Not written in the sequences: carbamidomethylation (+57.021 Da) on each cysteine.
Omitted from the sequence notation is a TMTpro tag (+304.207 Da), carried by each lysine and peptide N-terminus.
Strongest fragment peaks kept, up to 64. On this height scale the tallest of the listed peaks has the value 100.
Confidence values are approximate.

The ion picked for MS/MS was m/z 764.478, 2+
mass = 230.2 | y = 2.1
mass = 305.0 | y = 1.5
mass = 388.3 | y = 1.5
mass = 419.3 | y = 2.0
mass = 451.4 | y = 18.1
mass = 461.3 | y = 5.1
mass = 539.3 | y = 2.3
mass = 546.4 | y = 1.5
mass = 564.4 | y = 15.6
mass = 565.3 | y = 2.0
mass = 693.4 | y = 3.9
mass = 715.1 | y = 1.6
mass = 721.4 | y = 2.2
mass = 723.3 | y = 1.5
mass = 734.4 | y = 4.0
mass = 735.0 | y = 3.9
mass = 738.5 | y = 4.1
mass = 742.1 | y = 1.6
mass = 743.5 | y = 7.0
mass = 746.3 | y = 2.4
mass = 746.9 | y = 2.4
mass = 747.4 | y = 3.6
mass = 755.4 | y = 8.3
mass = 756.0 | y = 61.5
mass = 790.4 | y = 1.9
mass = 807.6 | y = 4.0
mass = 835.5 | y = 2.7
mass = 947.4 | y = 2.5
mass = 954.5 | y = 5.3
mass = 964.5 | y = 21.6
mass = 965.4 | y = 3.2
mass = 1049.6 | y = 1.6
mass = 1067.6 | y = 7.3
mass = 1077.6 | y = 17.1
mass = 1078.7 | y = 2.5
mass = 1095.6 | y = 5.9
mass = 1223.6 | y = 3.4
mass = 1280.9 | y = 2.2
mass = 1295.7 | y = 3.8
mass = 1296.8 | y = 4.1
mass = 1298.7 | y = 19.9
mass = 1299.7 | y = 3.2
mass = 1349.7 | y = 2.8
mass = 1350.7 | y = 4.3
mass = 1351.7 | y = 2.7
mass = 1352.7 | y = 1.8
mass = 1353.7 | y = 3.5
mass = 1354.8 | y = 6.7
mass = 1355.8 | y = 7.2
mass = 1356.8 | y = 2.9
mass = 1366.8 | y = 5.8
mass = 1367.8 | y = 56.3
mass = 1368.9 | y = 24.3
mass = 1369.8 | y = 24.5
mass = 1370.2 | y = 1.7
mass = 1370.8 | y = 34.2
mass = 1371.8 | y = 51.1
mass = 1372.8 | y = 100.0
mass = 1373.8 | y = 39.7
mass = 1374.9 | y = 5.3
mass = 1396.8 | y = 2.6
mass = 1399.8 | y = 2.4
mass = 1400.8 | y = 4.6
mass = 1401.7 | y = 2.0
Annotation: 451.4: y1, 564.4: y2, 954.5: y5, 1067.6: y6, 461.3: b1, 721.4: b3, 835.5: b4, 964.5: b5, 1077.6: b6, 755.4: precursor-H2O 2+, 565.3: y2 iso1, 965.4: b5 iso1, 1078.7: b6 iso1
What it could be: {"RIFNELK": "99%"}
Formula: C58[13C]14H120N14[15N]4O17
Theoretical neutral mass: 1526.9430 Da
Explained intensity: 17%
Backbone bonds with an ion: 6 of 6
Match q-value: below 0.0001
Source protein: Uncharacterized protein (KY5_6403c, A0A291QI82)
Position in protein: 113-119
Species: Streptomyces formicae
Neutral mass: 1526.941 Da
Order not shown by the fragments: none

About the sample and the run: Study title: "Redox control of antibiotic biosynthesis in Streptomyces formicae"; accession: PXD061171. Sample origin: Streptomyces formicae. Digestion enzyme: trypsin. The mass spectrometer used was Orbitrap Eclipse, with CID as the fragmentation method. MS2 resolution: low (0.5 m/z tolerance).